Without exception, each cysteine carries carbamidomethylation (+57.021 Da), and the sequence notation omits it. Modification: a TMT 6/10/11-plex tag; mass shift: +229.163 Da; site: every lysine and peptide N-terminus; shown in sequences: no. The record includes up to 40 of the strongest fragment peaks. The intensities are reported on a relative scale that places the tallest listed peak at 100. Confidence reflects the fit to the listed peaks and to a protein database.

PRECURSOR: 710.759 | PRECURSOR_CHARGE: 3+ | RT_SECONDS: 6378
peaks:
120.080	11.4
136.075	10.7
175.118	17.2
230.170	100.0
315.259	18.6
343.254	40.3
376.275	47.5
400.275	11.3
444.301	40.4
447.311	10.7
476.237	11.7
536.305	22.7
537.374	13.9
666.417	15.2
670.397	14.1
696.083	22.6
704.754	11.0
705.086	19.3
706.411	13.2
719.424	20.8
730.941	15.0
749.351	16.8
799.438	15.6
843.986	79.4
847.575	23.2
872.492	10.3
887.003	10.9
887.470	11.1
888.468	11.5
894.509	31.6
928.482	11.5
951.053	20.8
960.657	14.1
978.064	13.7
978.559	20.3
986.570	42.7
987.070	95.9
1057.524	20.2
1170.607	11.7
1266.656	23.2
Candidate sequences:
1. LTPEEEEILNKK, almost certain
Chemical formula: C87[13C]12H167N18[15N]3O29
Calculated monoisotopic mass: 2129.2552 Da
Share of listed intensity explained: 56%
Backbone bonds with an ion: 9 of 11
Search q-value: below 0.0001
Protein match: 40S ribosomal protein S8 (RPS8, A0ABI7ZRW0)
Residues: 129-140
Measured neutral mass: 2129.255 Da
Order taken from the database: P3-E4, N10-K11
Peak labels: 376.28 y1, 847.58 y3, 960.66 y4, 537.37 y5^2, 666.42 y7^2, 730.94 y8^2, 843.99 y10^2, 894.51 y11^2, 343.25 b1, 444.30 b2, 670.40 b4, 799.44 b5, 928.48 b6, 1057.52 b7, 1170.61 b8, 315.26 a1, 704.75 parent-18^3, 705.09 parent-17^3, 230.17 cleaved tag

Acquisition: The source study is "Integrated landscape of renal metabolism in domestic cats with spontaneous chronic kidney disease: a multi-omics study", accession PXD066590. Organism of origin: Felis catus. Sample conditions: material: kidney cortex. The enzyme used for digestion was trypsin. Mass spectrometer used: Orbitrap Fusion Lumos.